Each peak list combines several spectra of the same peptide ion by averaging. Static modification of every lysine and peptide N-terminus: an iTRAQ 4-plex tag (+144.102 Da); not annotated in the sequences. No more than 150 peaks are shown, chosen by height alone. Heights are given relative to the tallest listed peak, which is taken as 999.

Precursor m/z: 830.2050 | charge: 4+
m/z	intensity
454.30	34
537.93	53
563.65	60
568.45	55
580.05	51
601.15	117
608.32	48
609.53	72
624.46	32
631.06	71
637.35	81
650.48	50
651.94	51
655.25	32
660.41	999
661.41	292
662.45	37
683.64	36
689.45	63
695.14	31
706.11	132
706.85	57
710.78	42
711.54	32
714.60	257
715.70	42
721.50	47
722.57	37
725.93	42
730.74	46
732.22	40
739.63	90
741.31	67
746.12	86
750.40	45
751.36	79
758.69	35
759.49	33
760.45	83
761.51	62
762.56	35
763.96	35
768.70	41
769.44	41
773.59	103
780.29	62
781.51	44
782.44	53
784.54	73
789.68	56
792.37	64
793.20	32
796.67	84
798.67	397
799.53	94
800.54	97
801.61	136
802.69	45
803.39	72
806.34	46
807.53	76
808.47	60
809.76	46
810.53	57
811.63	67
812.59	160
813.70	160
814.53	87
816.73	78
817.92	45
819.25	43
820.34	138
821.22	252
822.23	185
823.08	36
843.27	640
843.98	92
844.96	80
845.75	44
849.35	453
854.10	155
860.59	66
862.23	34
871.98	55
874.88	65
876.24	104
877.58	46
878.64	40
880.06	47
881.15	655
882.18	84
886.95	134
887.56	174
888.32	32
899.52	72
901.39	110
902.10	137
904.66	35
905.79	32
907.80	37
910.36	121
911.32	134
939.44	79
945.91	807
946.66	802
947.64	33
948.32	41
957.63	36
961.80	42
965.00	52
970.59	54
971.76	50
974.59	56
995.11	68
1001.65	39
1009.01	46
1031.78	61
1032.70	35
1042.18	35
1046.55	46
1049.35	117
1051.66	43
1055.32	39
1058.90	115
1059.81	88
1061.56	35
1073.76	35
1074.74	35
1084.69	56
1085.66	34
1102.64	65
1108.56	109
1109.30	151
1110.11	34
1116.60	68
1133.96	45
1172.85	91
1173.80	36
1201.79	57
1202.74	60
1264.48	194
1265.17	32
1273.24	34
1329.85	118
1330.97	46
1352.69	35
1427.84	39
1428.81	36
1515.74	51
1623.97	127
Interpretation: VFASGKPVPFTAESLAPEVQNSIPSSLTR
Reliability: 99%
Modified residues: only the fixed ones | Molecular formula: C144[13C]6H241N37[15N]2O45 | Theoretical neutral mass: 3316.7911 Da | Share of listed intensity explained: 23% | Source protein: Glycine dehydrogenase (decarboxylating) 1, mitochondrial (GLDP1, Q94B78) | Position in protein: 507-535 | Residues the ladder does not order: V1-A12, E13-S14, P17-E18, N21-S22, P24-R29
Fragment annotation:
660.41,y6
661.41,y6 iso1
714.60,y13++
746.12,b12++
773.59,y7
854.10,b14++
910.36,b15++
945.91,b16++
974.59,y9
1058.90,b18++
1102.64,y10
1108.56,b19++
1172.85,b20++
1201.79,y11
1329.85,b23++
1427.84,y13

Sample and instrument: The biological source of the sample is Arabidopsis thaliana. Note that fragmentation was by CID. Expect fragment mass errors of up to 0.5 m/z.